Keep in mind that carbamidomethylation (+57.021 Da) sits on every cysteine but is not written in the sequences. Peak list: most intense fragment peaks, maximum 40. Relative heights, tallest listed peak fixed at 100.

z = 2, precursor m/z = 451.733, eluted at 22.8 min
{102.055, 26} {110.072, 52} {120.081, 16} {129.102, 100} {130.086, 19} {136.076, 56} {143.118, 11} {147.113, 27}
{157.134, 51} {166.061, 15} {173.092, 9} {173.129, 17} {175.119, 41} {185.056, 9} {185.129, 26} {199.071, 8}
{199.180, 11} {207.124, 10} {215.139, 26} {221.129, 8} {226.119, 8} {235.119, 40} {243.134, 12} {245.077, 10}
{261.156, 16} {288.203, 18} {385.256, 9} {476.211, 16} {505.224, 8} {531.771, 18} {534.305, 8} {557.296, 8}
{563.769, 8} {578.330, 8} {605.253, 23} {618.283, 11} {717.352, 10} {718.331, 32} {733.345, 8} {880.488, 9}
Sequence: AIIEEGDR - probable, 95%
PTMs: none; Formula: C37H63N11O15; Theoretical neutral mass: 901.4505 Da; Backbone bonds with an ion: 4 of 7; Taxon: Mus musculus; Observed mass: 901.451 Da; Order not shown by the fragments: A1-I2, E5-D7
Peaks accounted for: 175.119 (y1), 476.211 (y4), 605.253 (y5), 718.331 (y6), 185.129 (b2), 157.134 (a2), 102.055 (Imm-E)

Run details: The sample analysed here came from Mus musculus. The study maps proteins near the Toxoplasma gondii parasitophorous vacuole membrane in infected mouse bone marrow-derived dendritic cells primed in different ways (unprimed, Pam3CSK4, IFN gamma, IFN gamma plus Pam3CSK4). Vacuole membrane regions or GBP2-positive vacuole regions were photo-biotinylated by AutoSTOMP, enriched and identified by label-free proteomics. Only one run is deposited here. Proteins were cut into peptides with trypsin. Instrument = Q Exactive HF; fragmentation = HCD.